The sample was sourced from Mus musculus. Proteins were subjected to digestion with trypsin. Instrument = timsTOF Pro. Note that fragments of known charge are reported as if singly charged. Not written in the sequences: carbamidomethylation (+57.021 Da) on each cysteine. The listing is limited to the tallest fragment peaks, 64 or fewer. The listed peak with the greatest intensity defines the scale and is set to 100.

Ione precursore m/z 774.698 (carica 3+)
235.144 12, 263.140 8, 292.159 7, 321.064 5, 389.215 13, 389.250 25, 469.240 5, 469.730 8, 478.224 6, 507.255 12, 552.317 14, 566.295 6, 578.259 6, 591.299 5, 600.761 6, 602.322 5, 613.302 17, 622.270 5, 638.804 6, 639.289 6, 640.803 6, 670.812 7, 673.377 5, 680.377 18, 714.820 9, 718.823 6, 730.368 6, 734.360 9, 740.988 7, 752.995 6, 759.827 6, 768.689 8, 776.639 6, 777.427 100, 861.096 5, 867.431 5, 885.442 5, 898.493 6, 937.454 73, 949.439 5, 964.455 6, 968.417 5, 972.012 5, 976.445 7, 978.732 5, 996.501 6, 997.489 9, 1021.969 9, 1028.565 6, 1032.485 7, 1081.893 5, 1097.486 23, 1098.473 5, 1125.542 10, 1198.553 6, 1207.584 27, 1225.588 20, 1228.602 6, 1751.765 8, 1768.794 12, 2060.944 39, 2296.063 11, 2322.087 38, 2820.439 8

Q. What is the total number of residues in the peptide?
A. Residues: 18.

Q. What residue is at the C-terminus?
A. Arginine, written R.

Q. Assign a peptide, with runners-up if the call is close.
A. YVYKPVMDQTCCPQYTIR
Chance of being right: 0.99

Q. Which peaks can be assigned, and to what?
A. 235.144 a2+ | 263.140 b2+ | 389.215 y6++ | 389.250 y3+ | 469.240 y7++ | 552.317 y4+ | 613.302 b10++ | 680.377 y5+ | 768.689 p-H2O+++ | 777.427 y6+ | 937.454 y7+ | 996.501 b8+ | 1021.969 y16-NH3++ | 1097.486 y8+ | 1198.553 y9+ | 1207.584 b10-H2O+ | 1225.588 b10+ | 1751.765 y14-NH3+ | 1768.794 y14+ | 2322.087 p+